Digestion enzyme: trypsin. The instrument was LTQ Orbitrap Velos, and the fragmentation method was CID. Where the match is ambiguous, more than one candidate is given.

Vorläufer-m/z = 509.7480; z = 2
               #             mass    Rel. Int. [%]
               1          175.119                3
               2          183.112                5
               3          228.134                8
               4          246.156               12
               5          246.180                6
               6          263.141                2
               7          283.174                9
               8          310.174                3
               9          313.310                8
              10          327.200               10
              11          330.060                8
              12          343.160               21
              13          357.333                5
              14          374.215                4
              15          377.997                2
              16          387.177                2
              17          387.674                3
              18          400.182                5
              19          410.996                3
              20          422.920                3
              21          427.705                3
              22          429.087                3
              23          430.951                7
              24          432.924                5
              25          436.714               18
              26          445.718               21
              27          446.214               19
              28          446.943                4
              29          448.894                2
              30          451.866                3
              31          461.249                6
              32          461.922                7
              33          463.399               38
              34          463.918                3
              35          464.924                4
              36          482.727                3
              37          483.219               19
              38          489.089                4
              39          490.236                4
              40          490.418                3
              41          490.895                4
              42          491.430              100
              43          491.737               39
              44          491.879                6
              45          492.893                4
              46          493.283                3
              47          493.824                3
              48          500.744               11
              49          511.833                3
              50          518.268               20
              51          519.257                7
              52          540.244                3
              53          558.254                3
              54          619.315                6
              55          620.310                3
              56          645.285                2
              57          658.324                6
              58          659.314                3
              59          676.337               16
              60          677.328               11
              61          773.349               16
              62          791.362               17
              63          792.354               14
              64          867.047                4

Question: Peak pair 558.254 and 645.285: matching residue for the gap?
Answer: The gap comes to 87.031. The residue that fits is serine (S), residue mass 87.032.

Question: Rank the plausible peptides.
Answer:
#1 GAVDGTGSQAR	0.99

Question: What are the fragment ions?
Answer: 445.72 = y9^2+, 343.16 = b4, 518.27 = y5, 483.22 = b6-H2O, 436.71 = y9-H2O^2+, 791.36 = y8, 773.35 = b9, 676.34 = y7, 246.16 = y2, 500.74 = p-H2O^2+, 228.13 = b3, 461.25 = y4, 619.32 = y6, 658.32 = y7-H2O, 400.18 = b5, 374.22 = y3, 175.12 = y1, 558.25 = b7, 659.31 = y7-NH3, 387.67 = y8-NH3^2+, 540.24 = b7-H2O, 645.29 = b8, 387.18 = y8-H2O^2+

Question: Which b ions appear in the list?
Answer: b3, b4, b5, b7, b8 and b9.

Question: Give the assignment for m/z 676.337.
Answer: The ion observed at m/z 676.337 is y7. It represents the last 7 residues (GTGSQAR), charge 1+.

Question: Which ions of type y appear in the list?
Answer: y1, y2, y3, y4, y5, y6, y7, y8 and y9.